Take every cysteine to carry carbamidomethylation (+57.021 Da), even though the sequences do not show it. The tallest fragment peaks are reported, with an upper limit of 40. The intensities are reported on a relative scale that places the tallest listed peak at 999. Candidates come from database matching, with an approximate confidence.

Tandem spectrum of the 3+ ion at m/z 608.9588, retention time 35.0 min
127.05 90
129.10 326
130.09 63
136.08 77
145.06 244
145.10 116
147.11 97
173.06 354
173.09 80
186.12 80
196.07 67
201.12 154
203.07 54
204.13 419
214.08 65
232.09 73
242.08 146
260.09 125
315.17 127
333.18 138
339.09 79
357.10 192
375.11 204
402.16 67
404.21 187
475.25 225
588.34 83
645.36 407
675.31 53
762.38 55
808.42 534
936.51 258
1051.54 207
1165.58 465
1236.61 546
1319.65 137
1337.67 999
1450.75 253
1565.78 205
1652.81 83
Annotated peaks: 147.11 [y1] | 204.13 [y2] | 333.18 [y3] | 404.21 [y4] | 475.25 [y5] | 588.34 [y6] | 645.36 [y7] | 808.42 [y8] | 936.51 [y9] | 1051.54 [y10] | 1165.58 [y11] | 1236.61 [y12] | 1337.67 [y13] | 1450.75 [y14] | 1565.78 [y15] | 1652.81 [y16] | 173.06 [b2] | 260.09 [b3] | 375.11 [b4] | 129.10 [y1-H2O] | 130.09 [y1-NH3] | 186.12 [y2-H2O] | 315.17 [y3-H2O] | 1319.65 [y13-H2O] | 242.08 [b3-H2O] | 357.10 [b4-H2O] | 145.06 [a2] | 232.09 [a3] | 145.10 [int. TA-CO] | 173.09 [int. TA] | 203.07 [int. SD] | 402.16 [int. TAND] | 136.08 [Imm-Y]
Candidate: DGSDITANDKYGLAAEGK 0.99
Modifications: none
Calculated monoisotopic mass: 1823.8537 Da
Mass error: +0.5 ppm
Share of listed intensity explained: 93%
Bonds covered: 16 of 17
Protein: Myosin-binding protein C, cardiac-type (Mybpc3, O70468)
Residues: 45-62
Protein's organism: Mus musculus
Stretches of unproven order: D1-G2

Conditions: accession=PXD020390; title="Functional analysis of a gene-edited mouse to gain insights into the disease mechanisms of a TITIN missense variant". Biological source: Mus musculus. The protease here was trypsin. The instrument in this experiment was Q Exactive.